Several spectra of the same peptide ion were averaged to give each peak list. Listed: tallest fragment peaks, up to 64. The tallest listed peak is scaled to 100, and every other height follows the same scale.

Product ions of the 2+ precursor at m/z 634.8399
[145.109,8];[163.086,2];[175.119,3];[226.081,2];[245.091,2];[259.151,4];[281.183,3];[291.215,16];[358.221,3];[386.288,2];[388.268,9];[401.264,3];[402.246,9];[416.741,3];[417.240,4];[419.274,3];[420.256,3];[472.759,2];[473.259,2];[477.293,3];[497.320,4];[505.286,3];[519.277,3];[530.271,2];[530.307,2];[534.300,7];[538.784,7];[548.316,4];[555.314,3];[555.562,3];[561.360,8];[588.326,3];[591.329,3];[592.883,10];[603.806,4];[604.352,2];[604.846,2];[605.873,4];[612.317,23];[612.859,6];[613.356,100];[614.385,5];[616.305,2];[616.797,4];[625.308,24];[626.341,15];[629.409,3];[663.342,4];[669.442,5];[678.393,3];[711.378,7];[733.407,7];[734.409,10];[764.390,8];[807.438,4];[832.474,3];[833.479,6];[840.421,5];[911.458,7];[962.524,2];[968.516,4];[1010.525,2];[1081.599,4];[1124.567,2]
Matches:
1. (+144.10)-NVFTENEK(+144.10) | 99%
Molecular formula: C50[13C]6H89N13[15N]2O18
Cleavages seen: 7 of 7
Fragment assignments:
145.109	tag ion
259.151	b1
291.215	y1
358.221	b2
402.246	y2-H2O
420.256	y2
477.293	a3
505.286	b3
534.300	y3
588.326	b4-H2O
663.342	y4
764.390	y5
911.458	y6
1010.525	y7

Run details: Sample origin: Plasmodium falciparum. The data were collected using HCD fragmentation.